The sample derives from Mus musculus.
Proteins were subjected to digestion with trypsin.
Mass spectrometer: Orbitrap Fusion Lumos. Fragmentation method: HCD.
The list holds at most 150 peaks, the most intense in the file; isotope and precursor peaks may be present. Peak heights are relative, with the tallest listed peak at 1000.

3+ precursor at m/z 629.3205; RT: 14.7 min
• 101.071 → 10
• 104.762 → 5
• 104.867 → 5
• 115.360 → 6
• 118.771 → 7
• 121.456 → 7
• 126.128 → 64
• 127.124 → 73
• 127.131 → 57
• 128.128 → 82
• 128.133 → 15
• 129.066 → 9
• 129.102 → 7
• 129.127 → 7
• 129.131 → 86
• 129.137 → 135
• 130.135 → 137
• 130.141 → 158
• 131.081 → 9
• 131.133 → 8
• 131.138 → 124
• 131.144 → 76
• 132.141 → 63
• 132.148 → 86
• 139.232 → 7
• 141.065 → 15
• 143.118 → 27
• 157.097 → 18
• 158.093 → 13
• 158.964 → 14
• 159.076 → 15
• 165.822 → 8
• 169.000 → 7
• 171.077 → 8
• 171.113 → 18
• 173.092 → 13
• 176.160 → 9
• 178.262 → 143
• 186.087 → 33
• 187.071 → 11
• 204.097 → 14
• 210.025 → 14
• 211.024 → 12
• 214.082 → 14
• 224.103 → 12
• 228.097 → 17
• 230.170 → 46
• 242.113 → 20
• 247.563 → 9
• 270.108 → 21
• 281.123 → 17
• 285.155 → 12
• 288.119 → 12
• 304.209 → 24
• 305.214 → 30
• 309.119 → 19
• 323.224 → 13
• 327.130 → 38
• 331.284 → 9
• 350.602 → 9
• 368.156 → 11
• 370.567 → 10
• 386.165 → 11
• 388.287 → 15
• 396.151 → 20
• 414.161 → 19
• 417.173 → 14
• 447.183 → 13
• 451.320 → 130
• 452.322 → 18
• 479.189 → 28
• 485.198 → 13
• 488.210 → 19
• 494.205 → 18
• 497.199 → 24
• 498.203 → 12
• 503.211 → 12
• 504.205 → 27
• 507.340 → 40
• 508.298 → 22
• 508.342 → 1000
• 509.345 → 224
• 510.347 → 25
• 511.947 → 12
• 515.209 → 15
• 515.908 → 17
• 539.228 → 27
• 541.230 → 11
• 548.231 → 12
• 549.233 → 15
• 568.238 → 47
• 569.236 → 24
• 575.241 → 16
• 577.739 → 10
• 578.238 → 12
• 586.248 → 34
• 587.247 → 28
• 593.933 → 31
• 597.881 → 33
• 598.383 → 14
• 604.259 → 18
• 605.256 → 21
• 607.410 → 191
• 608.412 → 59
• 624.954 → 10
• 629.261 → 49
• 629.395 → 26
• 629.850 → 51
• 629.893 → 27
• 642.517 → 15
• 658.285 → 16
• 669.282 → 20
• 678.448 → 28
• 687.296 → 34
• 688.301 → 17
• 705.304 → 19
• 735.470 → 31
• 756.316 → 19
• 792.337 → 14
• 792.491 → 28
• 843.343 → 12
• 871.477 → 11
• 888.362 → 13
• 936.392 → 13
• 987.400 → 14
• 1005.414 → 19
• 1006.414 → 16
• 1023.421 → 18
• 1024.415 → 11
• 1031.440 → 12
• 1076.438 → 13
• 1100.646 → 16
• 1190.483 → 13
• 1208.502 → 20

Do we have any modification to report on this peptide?
Yes. Present: a TMTpro tag on K19.

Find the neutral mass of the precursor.
It comes to 1884.940 Da, via (m/z − 1.00728) × 3.

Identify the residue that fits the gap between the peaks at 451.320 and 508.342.
The difference is 57.022, which corresponds to glycine (G), residue mass 57.021.

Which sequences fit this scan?
EGTGSTATSSGSAGGAVGK[TMTpro] (prob. 99%)

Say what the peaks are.
101.071	int AG-CO
126.128	tag reporter
127.124	tag reporter
127.131	tag reporter
128.128	tag reporter
128.133	tag reporter
129.066	int AG
129.102	int VG-CO
129.127	tag reporter
129.131	tag reporter
129.137	tag reporter
130.135	tag reporter
130.141	tag reporter
131.133	tag reporter
131.138	tag reporter
131.144	tag reporter
132.141	tag reporter
132.148	tag reporter
143.118	int AV-CO
157.097	int VG
159.076	a2
171.113	int AV
173.092	int TA
186.087	int AGG
187.071	b2
270.108	b3-H2O
285.155	int GGAV
288.119	b3
304.209	y3^2
305.214	tag ion
327.130	b4-H2O
414.161	b5-H2O
451.320	y1
452.322	y1 M+1
508.342	y2
509.345	y2 M+1
510.347	y2 M+2
515.209	b6-H2O
586.248	b7-H2O
604.259	b7
607.410	y3
608.412	y3 M+1
678.448	y4
687.296	b8-H2O
688.301	b8-H2O M+1
705.304	b8
735.470	y5
792.337	b9
792.491	y6
936.392	b11
1005.414	b12-H2O
1006.414	b12-H2O M+1
1023.421	b12
1190.483	b15-H2O
1208.502	b15

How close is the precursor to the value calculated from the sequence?
With a calculated m/z of 629.3189, the error comes to +2.5 ppm.

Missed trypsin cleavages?
None.

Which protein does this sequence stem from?
Eukaryotic translation initiation factor 3 subunit H (Eif3h, Q91WK2), residues 6 to 24 (not unique: other genes encoding it, 1).